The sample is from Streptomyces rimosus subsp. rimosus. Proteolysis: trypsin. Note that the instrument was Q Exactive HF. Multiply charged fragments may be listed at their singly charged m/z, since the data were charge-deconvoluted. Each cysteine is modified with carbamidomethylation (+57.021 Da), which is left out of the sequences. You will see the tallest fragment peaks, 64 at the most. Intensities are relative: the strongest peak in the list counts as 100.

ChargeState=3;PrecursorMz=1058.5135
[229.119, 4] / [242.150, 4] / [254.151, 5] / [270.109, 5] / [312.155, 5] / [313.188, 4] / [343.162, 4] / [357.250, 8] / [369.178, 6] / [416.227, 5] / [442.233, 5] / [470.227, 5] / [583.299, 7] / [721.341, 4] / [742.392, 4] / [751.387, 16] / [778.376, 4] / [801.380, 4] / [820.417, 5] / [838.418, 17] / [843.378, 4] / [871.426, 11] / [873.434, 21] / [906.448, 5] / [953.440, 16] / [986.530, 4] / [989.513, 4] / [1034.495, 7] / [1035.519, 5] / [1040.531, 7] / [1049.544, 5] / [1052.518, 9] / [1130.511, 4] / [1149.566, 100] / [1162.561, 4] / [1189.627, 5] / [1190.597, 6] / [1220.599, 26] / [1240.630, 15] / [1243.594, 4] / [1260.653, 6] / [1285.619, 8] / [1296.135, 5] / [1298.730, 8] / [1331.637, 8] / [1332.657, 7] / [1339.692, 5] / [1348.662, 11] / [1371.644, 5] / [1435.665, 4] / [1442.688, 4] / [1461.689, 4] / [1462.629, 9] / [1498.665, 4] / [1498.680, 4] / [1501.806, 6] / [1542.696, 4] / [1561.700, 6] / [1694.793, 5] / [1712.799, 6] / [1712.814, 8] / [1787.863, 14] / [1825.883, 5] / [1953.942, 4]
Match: LTGPDVTWAYDHGEVALQAPVDSPAYAAMK
Reliability: 90%
Chemical formula: C143H213N35O45S
Theoretical neutral mass: 3172.5176 Da
Share of listed intensity explained: 54%
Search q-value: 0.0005
Protein: Succinyl-diaminopimelate desuccinylase (dapE1, A0ABY3YV65)
Residues: 346-375
Neutral mass: 3172.519 Da
Peak labels: 229.119 is internal EV, 242.150 is internal LQ, 254.151 is b_3-18, 270.109 is internal GPD, 312.155 is internal PDV, 313.188 is internal ALQ, 369.178 is internal GPDV, 751.387 is y_7, 820.417 is y_8-18, 838.418 is y_8, 953.440 is y_9, 1034.495 is y_10-18, 1035.519 is y_20^2, 1052.518 is y_10, 1149.566 is y_11, 1220.599 is y_12, 1296.135 is b_25^2, 1331.637 is y_13-17, 1348.662 is y_13, 1442.688 is y_27-18^2, 1542.696 is b_14, 1694.793 is b_16-18, 1712.799 is b_16, 1825.883 is b_17, 1953.942 is b_18